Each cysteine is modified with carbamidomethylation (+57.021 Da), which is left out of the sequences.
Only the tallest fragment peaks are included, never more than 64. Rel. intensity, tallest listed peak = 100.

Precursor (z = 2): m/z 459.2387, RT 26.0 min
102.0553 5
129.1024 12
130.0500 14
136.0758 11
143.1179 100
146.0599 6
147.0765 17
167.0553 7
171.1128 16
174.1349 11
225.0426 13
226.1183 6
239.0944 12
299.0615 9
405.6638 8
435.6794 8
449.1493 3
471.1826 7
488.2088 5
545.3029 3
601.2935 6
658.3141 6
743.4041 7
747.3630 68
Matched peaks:
imm(E) 102.0553
y1-NH3 130.0500
a2 143.1179
y1 147.0765
b2 171.1128
int SDRE 488.2088
y4 545.3029
b6 658.3141
y6 747.3630
Rank 1: AVSDRELQ
Assignment confidence: very likely, 95%
Modified residues: none | Chemical formula: C37H64N12O15 | Calculated monoisotopic mass: 916.4614 Da | Intensity explained: 65% | From protein: Clusterin (CLU, Q29482) | Position in protein: 24-31 | Species: Equus caballus | Measured neutral mass: 916.463 Da | Termini: one end was not made by the enzyme

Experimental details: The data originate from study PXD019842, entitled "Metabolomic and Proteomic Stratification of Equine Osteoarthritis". Taxonomy: Equus caballus. Sample details: material: synovial fluid; extract: ProteoMiner depleted. The proteins had been digested by trypsin. MS used: Q Exactive.